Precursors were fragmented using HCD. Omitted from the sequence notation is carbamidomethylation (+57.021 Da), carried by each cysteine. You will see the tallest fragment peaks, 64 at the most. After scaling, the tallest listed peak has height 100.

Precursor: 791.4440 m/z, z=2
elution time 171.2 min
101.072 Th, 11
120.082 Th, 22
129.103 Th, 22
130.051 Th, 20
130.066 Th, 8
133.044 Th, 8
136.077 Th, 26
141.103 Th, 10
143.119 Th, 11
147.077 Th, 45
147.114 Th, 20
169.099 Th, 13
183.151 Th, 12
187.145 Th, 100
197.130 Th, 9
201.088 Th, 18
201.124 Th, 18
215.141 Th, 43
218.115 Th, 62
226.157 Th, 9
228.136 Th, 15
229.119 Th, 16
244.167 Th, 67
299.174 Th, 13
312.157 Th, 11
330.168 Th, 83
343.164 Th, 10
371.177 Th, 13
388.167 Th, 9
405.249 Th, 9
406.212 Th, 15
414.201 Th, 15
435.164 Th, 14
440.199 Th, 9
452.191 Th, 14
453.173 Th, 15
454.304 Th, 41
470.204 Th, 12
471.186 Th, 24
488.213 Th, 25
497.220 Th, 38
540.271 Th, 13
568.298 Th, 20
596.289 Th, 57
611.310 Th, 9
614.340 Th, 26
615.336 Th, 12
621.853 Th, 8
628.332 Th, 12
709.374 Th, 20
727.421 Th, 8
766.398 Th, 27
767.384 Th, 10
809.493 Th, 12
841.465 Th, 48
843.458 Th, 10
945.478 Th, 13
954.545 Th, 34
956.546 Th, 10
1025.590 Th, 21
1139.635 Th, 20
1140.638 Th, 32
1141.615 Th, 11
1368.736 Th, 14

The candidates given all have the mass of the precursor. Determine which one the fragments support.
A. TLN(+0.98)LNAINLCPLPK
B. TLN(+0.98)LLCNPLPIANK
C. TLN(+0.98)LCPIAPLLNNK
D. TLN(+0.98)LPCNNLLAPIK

Result: A, TLN(+0.98)LNAINLCPLPK.

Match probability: 0.99
Interpreted peaks: 129.10 y1-H2O, 133.04 immonium C(cam), 147.11 y1, 187.15 a2, 197.13 b2-H2O, 201.12 LN(+0.98)-CO internal, 215.14 b2, 226.16 y2-H2O, 228.14 LN internal, 229.12 LN(+0.98) internal, 244.17 y2, 299.17 LNA internal, 312.16 b3-H2O, 330.17 b3, 343.16 N(+0.98)LN internal, 371.18 LCP internal, 388.17 NLC internal, 414.20 N(+0.98)LNA internal, 454.30 y4, 540.27 b5-NH3, 611.31 b6-NH3, 614.34 y5, 628.33 b6, 727.42 y6, 841.47 y7, 954.55 y8, 1025.59 y9, 1139.64 y10